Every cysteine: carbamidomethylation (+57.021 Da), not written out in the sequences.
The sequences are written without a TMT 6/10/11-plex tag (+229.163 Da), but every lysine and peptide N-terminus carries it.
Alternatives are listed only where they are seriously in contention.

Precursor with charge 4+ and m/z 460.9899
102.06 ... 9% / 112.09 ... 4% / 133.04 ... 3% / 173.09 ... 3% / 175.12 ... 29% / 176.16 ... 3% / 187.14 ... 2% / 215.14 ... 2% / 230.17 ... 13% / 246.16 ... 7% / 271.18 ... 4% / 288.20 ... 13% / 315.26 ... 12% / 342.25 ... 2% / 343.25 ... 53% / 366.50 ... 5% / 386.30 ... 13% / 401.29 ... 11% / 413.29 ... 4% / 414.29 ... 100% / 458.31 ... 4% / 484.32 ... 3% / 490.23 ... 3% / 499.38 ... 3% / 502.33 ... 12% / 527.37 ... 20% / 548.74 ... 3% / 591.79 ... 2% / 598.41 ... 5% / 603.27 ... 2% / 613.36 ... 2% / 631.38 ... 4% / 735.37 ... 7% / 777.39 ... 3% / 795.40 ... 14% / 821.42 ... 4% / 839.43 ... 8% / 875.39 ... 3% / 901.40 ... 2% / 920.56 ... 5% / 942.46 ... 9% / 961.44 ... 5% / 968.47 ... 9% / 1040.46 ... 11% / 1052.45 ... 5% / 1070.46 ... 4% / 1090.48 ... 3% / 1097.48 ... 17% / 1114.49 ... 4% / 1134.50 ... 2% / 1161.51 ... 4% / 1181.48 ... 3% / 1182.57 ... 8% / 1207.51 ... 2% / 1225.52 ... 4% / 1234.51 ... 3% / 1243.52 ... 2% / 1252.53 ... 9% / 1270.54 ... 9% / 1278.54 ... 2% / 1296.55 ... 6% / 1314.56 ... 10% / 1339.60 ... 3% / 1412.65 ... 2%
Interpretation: LAIAECDGIETLLR and a calcium ion in place of two protons (+37.947 Da), position not fixed by the fragments
ID confidence: strong, 90%
Fragment assignments: [(102.06, "imm(E)"), (112.09, "imm(R-NH3)"), (133.04, "imm(C(cam))"), (175.12, "y1"), (187.14, "internal TL-CO"), (215.14, "internal TL"), (230.17, "intact tag"), (271.18, "y2-NH3"), (288.20, "y2"), (315.26, "a1"), (343.25, "b1"), (386.30, "a2"), (401.29, "y3"), (414.29, "b2"), (484.32, "y4-H2O"), (499.38, "a3"), (502.33, "y4"), (527.37, "b3"), (548.74, "y9-H2O^2+"), (598.41, "b4"), (613.36, "y5-H2O"), (631.38, "y5"), (1040.46, "b7"), (1097.48, "b8"), (1114.49, "y9"), (1225.52, "y10-H2O"), (1243.52, "y10"), (1296.55, "y11-H2O"), (1314.56, "y11"), (1339.60, "b10")]

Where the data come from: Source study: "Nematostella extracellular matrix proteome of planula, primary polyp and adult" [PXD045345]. The material is from Nematostella vectensis. Protein digestion was performed with trypsin. Measurements were performed with Q Exactive as the instrument.